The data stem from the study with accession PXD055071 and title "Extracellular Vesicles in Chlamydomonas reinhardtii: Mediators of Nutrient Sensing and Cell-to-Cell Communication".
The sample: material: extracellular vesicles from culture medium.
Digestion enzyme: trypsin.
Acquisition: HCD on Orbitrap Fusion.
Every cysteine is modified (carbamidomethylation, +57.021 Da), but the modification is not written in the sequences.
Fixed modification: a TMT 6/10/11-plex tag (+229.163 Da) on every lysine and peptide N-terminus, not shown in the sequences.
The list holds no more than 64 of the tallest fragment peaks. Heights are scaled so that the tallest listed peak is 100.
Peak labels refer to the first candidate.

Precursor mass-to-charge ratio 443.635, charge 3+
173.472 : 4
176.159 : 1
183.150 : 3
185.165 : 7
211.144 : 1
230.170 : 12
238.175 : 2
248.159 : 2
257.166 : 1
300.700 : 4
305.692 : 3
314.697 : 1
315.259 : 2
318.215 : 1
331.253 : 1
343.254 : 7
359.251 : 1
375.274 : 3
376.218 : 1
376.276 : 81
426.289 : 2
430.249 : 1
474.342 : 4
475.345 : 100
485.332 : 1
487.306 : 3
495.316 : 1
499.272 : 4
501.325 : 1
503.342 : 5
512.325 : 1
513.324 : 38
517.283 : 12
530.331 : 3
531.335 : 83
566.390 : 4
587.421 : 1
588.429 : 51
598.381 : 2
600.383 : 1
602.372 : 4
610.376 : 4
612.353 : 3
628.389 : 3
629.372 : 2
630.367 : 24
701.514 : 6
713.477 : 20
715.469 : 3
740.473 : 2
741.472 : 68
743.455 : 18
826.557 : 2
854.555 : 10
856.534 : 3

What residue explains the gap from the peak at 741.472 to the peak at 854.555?
The gap equals 113.083 and corresponds to leucine or isoleucine (L/I), which has a residue mass of 113.084.

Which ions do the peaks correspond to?
376.28 = y1 +K, 475.35 = y2 +V, 238.18 = y2++, 588.43 = y3 +L, 701.51 = y4 +L, 343.25 = b1 +I, 531.34 = b3 +TS, 628.39 = b4 +P, 741.47 = b5 +L, 854.56 = b6 +L, 359.25 = y1-NH3, 426.29 = b2-H2O, 513.32 = b3-H2O, 610.38 = b4-H2O, 315.26 = a1, 503.34 = a3, 713.48 = a5, 826.56 = a6, 183.15 = int(PL-CO), 211.14 = int(PL), 230.17 = cleaved tag

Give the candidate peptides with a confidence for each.
ITSPLLVK - 99%

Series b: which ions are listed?
b1, b3, b4, b5 and b6.

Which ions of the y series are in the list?
y1, y2, y3 and y4.

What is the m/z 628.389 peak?
m/z 628.389 is labelled b4, which refers to the first 4 residues (ITSP), charge 1+.

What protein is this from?
Uncharacterized protein (CHLRE_12g488450v5, A8ILD5), residues 181 to 188 (other genes whose proteins hold it: 1).